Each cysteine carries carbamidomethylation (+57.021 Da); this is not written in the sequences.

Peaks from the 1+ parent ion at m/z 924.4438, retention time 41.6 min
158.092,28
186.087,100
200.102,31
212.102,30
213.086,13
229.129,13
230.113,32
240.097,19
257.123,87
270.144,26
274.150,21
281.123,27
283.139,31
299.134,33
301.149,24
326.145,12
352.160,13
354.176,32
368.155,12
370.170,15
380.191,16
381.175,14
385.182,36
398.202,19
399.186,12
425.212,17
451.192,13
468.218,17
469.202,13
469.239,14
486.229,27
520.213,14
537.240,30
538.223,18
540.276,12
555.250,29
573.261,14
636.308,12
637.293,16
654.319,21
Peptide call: NAAQTSVAY, confident, 99%
Molecular formula: C39H61N11O15; Theoretical neutral mass: 923.4349 Da; Precursor error: +1.8 ppm; Explained intensity: 57%; Cleavages seen: 5 of 8; Observed mass: 923.437 Da
Fragment ions: b2 = 186.087; b3 = 257.123; b4 = 385.182; b5 = 486.229; b6 = 573.261; b4-17 = 368.155; b5-18 = 468.218; b5-17 = 469.202; b6-18 = 555.250; b7-18 = 654.319; a2 = 158.092; a3 = 229.129; int AQ = 200.102; int QT-18 = 212.102; int QT = 230.113; int AQT-18 = 283.139; int AQT = 301.149

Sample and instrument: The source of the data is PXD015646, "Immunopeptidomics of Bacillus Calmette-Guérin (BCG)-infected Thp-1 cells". Keep in mind that nobody digested this sample with a protease before measuring it. Measured on Orbitrap Fusion Lumos.